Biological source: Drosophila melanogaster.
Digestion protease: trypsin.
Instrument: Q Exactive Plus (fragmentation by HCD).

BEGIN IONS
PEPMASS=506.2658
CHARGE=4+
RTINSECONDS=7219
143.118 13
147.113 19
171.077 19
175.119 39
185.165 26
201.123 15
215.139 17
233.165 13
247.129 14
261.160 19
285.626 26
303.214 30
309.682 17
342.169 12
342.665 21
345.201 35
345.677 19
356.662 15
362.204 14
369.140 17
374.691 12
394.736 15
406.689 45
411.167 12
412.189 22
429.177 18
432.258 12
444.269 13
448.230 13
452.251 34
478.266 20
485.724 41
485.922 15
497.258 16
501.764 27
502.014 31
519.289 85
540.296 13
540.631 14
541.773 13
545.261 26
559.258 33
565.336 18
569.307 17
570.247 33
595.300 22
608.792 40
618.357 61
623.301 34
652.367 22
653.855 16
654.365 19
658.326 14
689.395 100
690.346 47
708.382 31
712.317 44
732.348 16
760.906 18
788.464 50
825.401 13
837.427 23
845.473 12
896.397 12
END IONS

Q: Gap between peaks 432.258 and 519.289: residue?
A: The observed gap, 87.031, agrees with the residue mass of serine (S), 87.032.

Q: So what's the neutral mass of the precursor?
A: 2021.034 Da = 4 × (m/z − 1.00728).

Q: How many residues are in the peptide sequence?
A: Length: 18 residues.

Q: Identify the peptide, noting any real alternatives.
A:
- QSTSVSHNFFVVAVSEKR (confidence 99%)

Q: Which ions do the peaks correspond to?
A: 175.119 is y(1); 303.214 is y(2); 309.682 is y(5)++; 345.201 is y(6)++; 394.736 is y(7)++; 412.189 is b(8)-H2O++; 432.258 is y(3); 444.269 is y(8)++; 478.266 is y(12)+++; 485.724 is b(9)-H2O++; 501.764 is parent-H2O++++; 502.014 is parent-NH3++++; 519.289 is y(4); 540.296 is y(14)+++; 540.631 is y(14)+++ iso1; 559.258 is b(10)-H2O++; 569.307 is y(15)+++; 608.792 is b(11)-H2O++; 618.357 is y(5); 658.326 is b(12)-H2O++; 689.395 is y(6); 708.382 is y(12)-NH3++; 788.464 is y(7)
Another precursor seems to contribute: M(+15.99)REHLELFWSR, charge 3, m/z 507.25; its peaks: 448.230 is y(3); 570.247 is b(4); 595.300 is y(4); 837.427 is y(6)